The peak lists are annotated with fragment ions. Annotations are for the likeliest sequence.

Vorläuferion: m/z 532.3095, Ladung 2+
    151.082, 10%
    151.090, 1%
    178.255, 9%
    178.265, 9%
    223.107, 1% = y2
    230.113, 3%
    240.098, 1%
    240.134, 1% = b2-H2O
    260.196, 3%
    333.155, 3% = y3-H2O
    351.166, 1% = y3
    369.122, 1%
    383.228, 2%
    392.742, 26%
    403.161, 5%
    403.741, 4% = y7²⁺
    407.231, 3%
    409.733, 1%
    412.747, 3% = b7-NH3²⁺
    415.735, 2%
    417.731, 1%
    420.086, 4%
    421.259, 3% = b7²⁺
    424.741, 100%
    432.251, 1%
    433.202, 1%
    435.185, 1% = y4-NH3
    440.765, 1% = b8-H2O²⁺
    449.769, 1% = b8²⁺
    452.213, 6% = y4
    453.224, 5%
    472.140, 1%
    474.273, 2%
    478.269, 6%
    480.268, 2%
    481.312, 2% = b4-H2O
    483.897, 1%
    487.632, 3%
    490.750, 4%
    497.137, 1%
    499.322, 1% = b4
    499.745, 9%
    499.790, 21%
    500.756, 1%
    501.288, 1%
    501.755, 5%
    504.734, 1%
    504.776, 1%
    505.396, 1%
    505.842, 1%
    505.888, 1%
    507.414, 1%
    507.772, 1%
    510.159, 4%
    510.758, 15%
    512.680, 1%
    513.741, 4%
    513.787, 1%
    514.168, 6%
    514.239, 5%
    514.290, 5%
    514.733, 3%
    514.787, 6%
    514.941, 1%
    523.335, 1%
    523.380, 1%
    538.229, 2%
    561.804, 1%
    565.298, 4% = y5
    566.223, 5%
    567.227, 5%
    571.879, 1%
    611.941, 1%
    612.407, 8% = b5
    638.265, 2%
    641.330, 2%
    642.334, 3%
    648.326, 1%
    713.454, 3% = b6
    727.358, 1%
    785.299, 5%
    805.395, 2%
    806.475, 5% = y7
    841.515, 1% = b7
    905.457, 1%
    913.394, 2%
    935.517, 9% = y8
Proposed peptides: {"KEKLLTQGF": "highly likely, 90%"}
Molecular formula: C49H82N12O14
Mass error: -2.7 ppm
Intensity explained: 15%
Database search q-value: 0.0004
Measured neutral mass: 1062.604 Da

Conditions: Derived from Homo sapiens. Recorded for this sample: material: brain tumor tissue; clinical group: medulloblastoma; extract: HLA class I immunoprecipitation (W6/32). The workflow contained no protease digestion step. Mass spectrometer: Orbitrap Fusion Lumos. Fragmentation method: CID.